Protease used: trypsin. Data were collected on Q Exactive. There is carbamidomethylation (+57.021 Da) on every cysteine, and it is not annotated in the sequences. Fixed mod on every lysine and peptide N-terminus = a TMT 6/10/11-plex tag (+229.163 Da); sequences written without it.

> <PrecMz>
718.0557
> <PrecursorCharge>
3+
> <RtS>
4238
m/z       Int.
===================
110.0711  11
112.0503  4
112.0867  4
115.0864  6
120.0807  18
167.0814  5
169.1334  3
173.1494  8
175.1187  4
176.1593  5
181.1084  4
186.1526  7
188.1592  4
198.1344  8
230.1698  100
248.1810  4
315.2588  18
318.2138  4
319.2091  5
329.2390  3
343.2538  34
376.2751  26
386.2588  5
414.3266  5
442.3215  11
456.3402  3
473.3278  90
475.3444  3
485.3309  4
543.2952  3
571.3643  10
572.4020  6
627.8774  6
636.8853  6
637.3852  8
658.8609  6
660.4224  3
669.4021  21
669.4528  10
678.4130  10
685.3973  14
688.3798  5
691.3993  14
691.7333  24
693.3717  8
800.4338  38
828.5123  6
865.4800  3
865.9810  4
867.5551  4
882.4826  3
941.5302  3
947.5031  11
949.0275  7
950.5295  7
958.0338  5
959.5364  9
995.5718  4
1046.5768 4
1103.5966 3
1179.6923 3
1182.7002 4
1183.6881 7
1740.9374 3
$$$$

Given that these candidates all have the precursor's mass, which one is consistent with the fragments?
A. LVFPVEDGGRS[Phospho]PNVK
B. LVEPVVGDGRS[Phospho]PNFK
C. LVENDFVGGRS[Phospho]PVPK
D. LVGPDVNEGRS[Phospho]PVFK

Option C.

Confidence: 99%
Explained peaks:
112.0867	imm(R-17)
120.0807	imm(F)
230.1698	tag ion
315.2588	a1
343.2538	b1
376.2751	y1
414.3266	a2
442.3215	b2
473.3278	y2
571.3643	b3
572.4020	y3
627.8774	y10-98^2
658.8609	b10^2
669.4528	y4
693.3717	b11-98^2
800.4338	b5
947.5031	b6
1046.5768	b7
1103.5966	b8